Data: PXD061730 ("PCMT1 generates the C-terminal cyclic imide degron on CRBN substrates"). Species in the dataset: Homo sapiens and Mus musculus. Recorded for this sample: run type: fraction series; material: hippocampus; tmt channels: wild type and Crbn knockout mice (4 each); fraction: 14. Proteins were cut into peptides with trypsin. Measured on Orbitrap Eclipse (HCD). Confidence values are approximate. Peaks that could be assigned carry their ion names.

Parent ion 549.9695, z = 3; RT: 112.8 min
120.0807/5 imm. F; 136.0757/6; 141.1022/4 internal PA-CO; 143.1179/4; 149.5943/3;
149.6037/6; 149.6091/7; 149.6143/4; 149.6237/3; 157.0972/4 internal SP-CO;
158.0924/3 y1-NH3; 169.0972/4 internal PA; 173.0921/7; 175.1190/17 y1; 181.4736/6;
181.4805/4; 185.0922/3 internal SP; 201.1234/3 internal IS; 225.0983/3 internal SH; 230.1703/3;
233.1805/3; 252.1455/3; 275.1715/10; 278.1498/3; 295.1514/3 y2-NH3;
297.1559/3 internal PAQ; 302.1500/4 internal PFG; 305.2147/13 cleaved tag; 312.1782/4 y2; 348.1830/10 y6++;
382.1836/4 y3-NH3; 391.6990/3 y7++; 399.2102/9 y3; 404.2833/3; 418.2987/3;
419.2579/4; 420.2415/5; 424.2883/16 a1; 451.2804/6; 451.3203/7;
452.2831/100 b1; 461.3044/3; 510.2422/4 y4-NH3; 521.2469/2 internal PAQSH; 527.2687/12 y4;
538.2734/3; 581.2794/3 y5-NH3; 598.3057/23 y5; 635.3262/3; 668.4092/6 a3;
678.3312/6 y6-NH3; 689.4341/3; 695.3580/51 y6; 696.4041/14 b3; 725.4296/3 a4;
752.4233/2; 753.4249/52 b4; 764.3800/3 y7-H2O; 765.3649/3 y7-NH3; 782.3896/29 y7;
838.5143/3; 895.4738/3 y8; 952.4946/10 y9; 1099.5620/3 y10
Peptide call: (tmtpro)-FPFGISPAQSHR (near certain)
Modified residues: a TMTpro tag on the N-terminus; Formula: C70[13C]7H115N19[15N]2O19; Calculated mass: 1646.8854 Da; Intensity explained: 79%; Bond coverage: 11 of 11; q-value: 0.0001; Observed mass: 1646.887 Da; Stretches of unproven order: none